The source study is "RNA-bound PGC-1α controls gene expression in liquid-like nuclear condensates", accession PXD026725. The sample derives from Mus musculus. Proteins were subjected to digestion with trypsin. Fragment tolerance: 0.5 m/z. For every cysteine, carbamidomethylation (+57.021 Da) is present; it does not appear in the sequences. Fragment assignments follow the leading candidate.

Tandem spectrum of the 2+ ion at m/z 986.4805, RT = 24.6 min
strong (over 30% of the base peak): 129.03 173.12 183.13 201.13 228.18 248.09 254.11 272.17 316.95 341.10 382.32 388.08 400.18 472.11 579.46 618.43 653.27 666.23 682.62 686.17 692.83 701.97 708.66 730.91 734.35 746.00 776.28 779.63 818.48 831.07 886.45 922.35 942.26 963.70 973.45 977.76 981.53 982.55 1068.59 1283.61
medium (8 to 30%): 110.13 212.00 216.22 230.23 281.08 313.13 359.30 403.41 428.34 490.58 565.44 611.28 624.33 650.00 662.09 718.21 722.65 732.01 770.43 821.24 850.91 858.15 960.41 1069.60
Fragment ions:
248.09 → y2 +TK
579.46 → y5 +TTE
666.23 → y6 +S
981.53 → y9 +PSM
1068.59 → y10 +S
1283.61 → y12 +SK
692.83 → y13(2+) +T
850.91 → y17(2+)
201.13 → b2 +VT
272.17 → b3 +A
359.30 → b4 +S
776.28 → b9
129.03 → y1-H2O
230.23 → y2-H2O
183.13 → b2-H2O
254.11 → b3-H2O
341.10 → b4-H2O
428.34 → b5-H2O
173.12 → a2
886.45 → y18(2+) or b10-H2O
977.76 → p-H2O(2+)
982.55 → y9+i
1069.60 → y10+i
Match: VTASSAATSKSPSMSTTETK, 99%
Molecular formula: C79H138N22O34S | Theoretical neutral mass: 1970.9467 Da | Share of listed intensity explained: 44% | Bond coverage: 11 of 19 | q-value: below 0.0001 | Species: Mus musculus | Precursor neutral mass: 1970.946 Da | Residues the ladder does not order: V1-T2, S5-A7, P12-M14, T16-E18, T19-K20